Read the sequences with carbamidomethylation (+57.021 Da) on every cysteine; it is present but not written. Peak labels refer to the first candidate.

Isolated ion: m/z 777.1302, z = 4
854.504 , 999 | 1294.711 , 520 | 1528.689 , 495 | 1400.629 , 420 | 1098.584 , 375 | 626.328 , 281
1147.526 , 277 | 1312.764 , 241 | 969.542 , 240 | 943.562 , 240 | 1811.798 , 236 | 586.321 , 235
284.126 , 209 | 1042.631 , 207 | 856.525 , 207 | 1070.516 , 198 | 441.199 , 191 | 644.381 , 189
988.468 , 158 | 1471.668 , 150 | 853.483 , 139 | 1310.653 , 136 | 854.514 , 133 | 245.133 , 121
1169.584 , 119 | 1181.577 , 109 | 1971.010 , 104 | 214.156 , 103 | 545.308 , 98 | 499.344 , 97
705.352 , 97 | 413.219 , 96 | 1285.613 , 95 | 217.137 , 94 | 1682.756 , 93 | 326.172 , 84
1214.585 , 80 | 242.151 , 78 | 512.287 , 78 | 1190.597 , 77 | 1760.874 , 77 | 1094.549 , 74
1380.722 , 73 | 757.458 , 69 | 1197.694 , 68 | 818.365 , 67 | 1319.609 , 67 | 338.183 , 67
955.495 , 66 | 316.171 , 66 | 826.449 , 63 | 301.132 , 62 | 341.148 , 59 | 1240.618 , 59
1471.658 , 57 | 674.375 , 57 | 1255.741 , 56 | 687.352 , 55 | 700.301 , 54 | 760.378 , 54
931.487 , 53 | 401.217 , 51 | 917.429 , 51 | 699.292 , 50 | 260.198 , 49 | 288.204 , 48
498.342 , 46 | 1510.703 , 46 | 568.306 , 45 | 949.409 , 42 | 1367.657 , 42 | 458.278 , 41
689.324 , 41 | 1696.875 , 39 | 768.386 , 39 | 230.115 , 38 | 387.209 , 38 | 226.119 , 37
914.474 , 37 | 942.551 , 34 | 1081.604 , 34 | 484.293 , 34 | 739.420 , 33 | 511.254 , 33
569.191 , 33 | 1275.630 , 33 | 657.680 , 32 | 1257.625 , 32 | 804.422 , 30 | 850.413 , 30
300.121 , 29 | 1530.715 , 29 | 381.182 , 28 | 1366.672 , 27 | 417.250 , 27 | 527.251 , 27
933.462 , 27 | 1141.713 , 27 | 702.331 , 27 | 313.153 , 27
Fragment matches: y2 = 288.204, y3 = 417.250, y4 = 545.308, y5 = 644.381, y6 = 757.458, y7 = 854.514, y8 = 969.542, y9 = 1098.584, y11 = 1294.711, b2 = 245.133, b6 = 705.352, b8 = 917.429, b9 = 988.468, b11 = 1214.585, b12 = 1285.613, b13 = 1400.629, b14 = 1471.668, b15 = 1528.689, b17 = 1682.756, b18 = 1811.798, b6-H2O = 687.352, b15-H2O = 1510.703, a2 = 217.137, int AGP = 226.119, int PDA = 284.126, int EPV = 326.172, int DAGP = 341.148, int PVED = 441.199
Call: IMVHSHPDAPEADAGPGEPVEDPIVQELR
Assignment confidence: 99%
Calculated monoisotopic mass: 3104.4873 Da
Precursor error: +1.4 ppm
Bond coverage: 19 of 28
Residues the ladder does not order: I1-M2, V3-H6, P7-D8, P10-E11, P16-G17, P19-V20, L28-R29

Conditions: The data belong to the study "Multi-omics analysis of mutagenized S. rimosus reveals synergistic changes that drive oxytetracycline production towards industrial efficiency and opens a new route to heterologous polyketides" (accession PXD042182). Sample species: Streptomyces rimosus subsp. rimosus. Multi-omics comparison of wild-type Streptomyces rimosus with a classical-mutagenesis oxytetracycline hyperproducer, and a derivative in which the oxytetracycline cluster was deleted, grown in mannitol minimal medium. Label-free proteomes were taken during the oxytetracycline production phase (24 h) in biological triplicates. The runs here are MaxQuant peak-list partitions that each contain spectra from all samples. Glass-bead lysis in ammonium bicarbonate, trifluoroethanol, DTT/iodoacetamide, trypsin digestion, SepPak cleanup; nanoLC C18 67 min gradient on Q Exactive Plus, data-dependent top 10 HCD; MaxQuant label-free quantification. Experimental condition: material: cells. The protease used was trypsin. Fragment m/z values are singly charged equivalents where a charge could be assigned, and as recorded otherwise.